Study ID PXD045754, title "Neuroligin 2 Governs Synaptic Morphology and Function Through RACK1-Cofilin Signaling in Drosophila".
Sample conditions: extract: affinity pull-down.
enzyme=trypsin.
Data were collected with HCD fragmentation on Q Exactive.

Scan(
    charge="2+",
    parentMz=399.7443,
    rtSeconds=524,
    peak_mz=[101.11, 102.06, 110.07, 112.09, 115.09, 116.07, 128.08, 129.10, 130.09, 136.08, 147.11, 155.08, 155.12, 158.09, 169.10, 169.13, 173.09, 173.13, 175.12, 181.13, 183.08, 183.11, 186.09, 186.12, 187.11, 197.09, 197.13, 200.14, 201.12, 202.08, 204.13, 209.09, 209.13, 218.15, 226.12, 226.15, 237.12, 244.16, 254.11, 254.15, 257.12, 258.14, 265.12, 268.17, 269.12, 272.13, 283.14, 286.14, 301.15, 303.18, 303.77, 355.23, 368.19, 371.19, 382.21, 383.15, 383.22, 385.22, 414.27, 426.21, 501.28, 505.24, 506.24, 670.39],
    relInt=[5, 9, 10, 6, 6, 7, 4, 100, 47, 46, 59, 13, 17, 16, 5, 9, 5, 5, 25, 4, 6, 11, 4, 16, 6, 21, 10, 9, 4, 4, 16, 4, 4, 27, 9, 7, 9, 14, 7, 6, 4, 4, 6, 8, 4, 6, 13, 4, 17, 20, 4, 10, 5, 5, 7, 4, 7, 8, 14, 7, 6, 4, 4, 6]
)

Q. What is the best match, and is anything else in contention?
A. KANAPVAK
Match probability: 99%
Alternatives: nothing close

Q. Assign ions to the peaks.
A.
y1-H2O	129.10
y1	147.11
y1-NH3	130.09
y2	218.15
y4	414.27
internal NAP	283.14
b2-NH3	183.11
b2	200.14
internal APV	268.17
b4	385.22
internal NAPV	382.21
y7	670.39
a1	101.11
b4-NH3	368.19
y2-NH3	201.12
internal ANA	257.12

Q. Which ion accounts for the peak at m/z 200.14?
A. mz=200.14; ion=b2; description=the first 2 residues (KA), charge 1+

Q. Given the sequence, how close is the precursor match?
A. Since the calculated m/z is 399.7452, the error works out to -2.4 ppm.